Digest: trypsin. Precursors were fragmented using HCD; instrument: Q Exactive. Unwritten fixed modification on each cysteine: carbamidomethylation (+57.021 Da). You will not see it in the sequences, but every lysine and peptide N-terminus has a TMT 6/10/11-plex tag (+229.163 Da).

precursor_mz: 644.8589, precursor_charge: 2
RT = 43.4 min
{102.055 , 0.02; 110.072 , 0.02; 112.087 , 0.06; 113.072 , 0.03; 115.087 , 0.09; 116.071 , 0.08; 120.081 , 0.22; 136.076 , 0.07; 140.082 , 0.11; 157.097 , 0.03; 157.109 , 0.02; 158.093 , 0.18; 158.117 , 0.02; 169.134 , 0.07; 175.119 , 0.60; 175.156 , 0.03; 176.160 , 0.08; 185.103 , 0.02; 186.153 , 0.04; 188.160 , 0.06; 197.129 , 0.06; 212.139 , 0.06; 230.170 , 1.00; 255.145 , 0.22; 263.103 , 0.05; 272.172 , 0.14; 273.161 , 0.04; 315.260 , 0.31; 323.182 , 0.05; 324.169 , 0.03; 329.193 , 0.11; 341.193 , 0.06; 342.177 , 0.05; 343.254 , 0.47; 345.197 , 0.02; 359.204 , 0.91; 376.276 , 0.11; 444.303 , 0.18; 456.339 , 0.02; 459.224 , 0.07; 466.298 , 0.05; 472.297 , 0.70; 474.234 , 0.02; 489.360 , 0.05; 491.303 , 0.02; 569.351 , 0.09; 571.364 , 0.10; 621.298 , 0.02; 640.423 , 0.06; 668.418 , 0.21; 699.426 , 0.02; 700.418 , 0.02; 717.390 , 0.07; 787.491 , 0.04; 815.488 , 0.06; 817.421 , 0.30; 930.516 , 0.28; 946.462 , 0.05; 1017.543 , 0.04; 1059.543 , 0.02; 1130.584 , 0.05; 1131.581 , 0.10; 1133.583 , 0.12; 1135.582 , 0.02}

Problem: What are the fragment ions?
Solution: [(175.119, "y1 +R"), (272.172, "y2 +P"), (359.204, "y3 +S"), (474.234, "y4 +D"), (621.298, "y5 +F"), (817.421, "y7 +PV"), (946.462, "y8 +E"), (343.254, "b1 +L"), (472.297, "b2 +E"), (569.351, "b3 +P"), (668.418, "b4 +V"), (815.488, "b5 +F"), (930.516, "b6 +D"), (1017.543, "b7 +S"), (157.109, "y1-H2O"), (158.093, "y1-NH3"), (255.145, "y2-NH3"), (341.193, "y3-H2O"), (342.177, "y3-NH3"), (315.260, "a1"), (444.303, "a2"), (640.423, "a4"), (787.491, "a5"), (169.134, "int PV-CO"), (197.129, "int PV"), (263.103, "int FD"), (459.224, "int PVFD"), (102.055, "immonium E"), (112.087, "immonium R-NH3"), (120.081, "immonium F"), (230.170, "tag ion")]

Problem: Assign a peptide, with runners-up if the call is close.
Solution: LEPVFDSPR
Probability correct: 0.99
Not ruled out: none found

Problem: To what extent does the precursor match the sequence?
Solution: Error +0.5 ppm vs. calculated m/z 644.8586.

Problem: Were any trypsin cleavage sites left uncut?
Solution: Count: 0.